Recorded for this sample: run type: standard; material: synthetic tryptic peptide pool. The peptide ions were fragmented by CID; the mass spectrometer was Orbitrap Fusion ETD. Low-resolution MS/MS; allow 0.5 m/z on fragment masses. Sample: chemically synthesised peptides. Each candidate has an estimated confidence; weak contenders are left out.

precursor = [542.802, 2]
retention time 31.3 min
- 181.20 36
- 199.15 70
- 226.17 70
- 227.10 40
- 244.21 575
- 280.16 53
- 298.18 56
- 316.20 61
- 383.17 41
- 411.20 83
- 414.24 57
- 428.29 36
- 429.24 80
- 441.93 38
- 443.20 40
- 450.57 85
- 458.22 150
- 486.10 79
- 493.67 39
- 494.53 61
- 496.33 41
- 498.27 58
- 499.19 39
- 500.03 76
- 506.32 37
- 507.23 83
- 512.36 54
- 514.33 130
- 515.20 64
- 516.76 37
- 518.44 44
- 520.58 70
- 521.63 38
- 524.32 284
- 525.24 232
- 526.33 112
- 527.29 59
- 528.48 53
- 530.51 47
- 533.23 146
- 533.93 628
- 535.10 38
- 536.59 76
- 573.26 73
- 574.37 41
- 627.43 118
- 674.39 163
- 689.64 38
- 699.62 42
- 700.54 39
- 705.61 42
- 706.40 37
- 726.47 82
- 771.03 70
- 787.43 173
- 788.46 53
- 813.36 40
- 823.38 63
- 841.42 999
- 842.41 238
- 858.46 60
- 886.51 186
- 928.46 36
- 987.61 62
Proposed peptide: PTVLTDVDPK (confident)
Molecular formula: C48H81N11O17
Matched intensity: 58%
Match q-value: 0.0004
Residues the ladder does not order: P9-K10
What each peak is:
* 181.20 = b2-H2O
* 199.15 = b2
* 226.17 = y2-H2O
* 244.21 = y2
* 280.16 = b3-H2O
* 298.18 = b3
* 411.20 = b4
* 458.22 = y4
* 512.36 = b5
* 533.93 = parent-H2O(2+)
* 573.26 = y5
* 627.43 = b6
* 674.39 = y6
* 726.47 = b7
* 787.43 = y7
* 788.46 = y7 13C
* 823.38 = b8-H2O
* 841.42 = b8
* 842.41 = b8 13C
* 886.51 = y8
* 987.61 = y9